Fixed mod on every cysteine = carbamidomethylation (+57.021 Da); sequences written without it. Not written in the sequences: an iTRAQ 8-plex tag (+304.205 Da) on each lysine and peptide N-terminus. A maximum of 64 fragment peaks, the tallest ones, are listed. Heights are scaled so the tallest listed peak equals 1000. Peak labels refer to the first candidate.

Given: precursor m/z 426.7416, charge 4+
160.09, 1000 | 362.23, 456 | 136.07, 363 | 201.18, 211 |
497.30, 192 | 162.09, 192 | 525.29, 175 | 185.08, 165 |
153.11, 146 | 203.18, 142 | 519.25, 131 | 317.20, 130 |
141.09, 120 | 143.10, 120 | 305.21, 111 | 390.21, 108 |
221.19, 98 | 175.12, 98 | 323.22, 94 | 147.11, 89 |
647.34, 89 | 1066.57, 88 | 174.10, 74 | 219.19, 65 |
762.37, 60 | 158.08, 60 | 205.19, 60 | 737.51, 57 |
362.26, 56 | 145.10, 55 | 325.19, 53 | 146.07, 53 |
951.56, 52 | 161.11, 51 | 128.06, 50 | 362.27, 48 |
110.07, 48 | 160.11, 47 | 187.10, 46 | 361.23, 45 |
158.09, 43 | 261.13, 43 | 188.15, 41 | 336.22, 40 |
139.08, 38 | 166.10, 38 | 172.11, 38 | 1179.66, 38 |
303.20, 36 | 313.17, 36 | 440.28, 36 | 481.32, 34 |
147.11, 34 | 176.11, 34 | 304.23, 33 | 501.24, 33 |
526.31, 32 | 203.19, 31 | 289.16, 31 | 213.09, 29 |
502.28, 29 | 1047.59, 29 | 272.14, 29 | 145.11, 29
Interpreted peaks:
136.07  imm Y
158.09  y1-NH3
175.12  y1
289.16  y2
305.21  cleaved tag
362.23  b1
390.21  y3
497.30  a2
501.24  y4-H2O
519.25  y4
525.29  b2
951.56  y5
1066.57  y6
1179.66  y7
Best match: GYLDKETNR 0.99
Elemental formula: C60[13C]14H122N20[15N]2O23
Calculated monoisotopic mass: 1702.9464 Da
Bonds covered: 8 of 8
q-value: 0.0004
Protein: Plectin (Plec, Q9QXS1)
Residues: 3305-3313
Order not fixed by the main ion series: none

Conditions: The sample comes from Mus musculus. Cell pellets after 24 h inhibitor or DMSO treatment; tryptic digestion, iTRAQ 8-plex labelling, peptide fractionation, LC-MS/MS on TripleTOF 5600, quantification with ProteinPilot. Sample conditions: material: cultured fibroblast cells; time: 24 h treatment; medium: DMEM with 10% fetal bovine serum; mixed in run: normal NIH-3T3 and Ras-transformed NIH-3T3 cells treated with vehicle (DMSO), geldanamycin, PU-H71 or pochoxime A. Enzymatic digestion was performed using trypsin. Measured on TripleTOF 5600.